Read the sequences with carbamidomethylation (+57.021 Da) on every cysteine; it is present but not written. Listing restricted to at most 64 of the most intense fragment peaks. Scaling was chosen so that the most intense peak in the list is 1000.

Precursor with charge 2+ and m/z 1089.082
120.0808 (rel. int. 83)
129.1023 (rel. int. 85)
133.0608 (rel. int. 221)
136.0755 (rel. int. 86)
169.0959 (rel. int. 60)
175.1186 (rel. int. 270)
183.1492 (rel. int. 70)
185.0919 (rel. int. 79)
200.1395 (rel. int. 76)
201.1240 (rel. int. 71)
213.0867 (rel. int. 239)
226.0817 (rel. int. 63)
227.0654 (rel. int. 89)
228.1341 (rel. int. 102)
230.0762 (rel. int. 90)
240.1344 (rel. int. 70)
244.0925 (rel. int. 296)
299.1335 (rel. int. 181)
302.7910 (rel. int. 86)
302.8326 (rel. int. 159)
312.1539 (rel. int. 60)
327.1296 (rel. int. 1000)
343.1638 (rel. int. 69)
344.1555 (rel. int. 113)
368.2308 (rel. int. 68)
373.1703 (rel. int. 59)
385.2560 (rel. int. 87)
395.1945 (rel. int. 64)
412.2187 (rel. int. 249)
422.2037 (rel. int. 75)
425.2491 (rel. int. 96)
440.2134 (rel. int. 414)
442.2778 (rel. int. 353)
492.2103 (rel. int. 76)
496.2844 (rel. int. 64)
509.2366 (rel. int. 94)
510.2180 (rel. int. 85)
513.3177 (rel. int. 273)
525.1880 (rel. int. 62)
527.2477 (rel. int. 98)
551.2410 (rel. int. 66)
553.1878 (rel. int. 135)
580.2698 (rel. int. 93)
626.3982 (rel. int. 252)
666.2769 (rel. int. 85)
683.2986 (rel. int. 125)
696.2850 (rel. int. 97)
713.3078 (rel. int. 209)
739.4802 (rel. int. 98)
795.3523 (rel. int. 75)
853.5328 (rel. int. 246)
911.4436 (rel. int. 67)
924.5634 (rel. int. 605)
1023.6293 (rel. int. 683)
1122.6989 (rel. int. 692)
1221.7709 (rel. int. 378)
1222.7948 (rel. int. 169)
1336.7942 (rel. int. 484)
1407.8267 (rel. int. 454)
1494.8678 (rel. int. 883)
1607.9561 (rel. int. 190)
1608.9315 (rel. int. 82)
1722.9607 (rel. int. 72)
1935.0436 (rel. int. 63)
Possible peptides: {"DQPDNLSADVVVANILAGPLR": "99%"}
Elemental formula: C94H157N27O32
Calculated mass: 2176.1488 Da
Bonds covered: 16 of 20
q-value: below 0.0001
Protein match: Ribosomal protein L11 methyltransferase (prmA, B4EX23)
Protein positions: 217-237
Organism: Proteus mirabilis
Order not shown by the fragments: D1-Q2, P3-N5, P19-L20
Fragment matches:
mz,ion
327.1296,internal-PDN
1494.8678,y15
1122.6989,y11
1023.6293,y10
924.5634,y9
1336.7942,y13
1407.8267,y14
440.2134,internal-PDNL
1221.7709,y12
442.2778,y4
244.0925,b2
513.3177,y5
175.1186,y1
626.3982,y6
853.5328,y8
213.0867,internal-PD
1607.9561,y16
553.1878,b5-NH3
683.2986,b6
228.1341,internal-NL
739.4802,y7
527.2477,internal-PDNLS
425.2491,y4-NH3
230.0762,internal-DN
227.0654,b2-NH3
385.2560,y3
666.2769,b6-NH3
185.0919,internal-PD-CO
200.1395,internal-NL-CO
201.1240,internal-LS
343.1638,internal-DNL
368.2308,y3-NH3
496.2844,y5-NH3
226.0817,b2-H2O
373.1703,internal-SADV

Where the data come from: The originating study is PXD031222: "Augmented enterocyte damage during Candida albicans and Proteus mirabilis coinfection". The study's record names Candida albicans and Proteus mirabilis HI4320. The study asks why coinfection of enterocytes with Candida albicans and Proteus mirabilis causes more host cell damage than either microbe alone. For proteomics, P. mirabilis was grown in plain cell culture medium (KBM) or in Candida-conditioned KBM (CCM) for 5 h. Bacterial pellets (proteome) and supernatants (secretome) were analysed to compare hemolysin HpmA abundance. Sample conditions: strain: HI4320; medium: KBM cell culture medium; treatment: none (unconditioned medium); time: 5 h. Protease used: trypsin. Spectra from Q Exactive HF.